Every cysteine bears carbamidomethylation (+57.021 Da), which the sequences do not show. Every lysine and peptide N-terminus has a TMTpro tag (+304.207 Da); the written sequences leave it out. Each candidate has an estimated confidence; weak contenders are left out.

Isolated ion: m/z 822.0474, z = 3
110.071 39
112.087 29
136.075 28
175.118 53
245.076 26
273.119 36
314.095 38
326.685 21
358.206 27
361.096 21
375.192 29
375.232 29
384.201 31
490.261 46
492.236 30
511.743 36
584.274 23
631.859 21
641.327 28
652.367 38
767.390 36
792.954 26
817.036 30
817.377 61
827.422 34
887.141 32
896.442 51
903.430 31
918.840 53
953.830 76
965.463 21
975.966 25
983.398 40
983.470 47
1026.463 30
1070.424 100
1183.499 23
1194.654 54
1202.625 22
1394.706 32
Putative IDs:
#1 M[+15.9949]TVDESGQLISCSMDDTVR 99%
Modifications: oxidation on M1; Molecular formula: C92[13C]7H167N25[15N]2O39S3; Organism: Homo sapiens
Interpreted peaks:
y9	1070.424
y1	175.118
b5	896.442
b6	983.470
y4	490.261
y8	983.398
b3	652.367
b4	767.390
internal SGQ	273.119
b10	1394.706
R-NH3 immonium	112.087
y3	375.232
y3-NH3	358.206
y10	1183.499
b6-H2O	965.463

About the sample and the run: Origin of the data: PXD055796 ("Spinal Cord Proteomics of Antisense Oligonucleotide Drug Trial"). This sample is of Homo sapiens origin. The sample: run type: fraction series; material: spinal cord tissue; extract: high-pH reversed-phase peptide fraction; fraction: 43. Proteins were digested with trypsin. Acquired on Orbitrap Astral with HCD.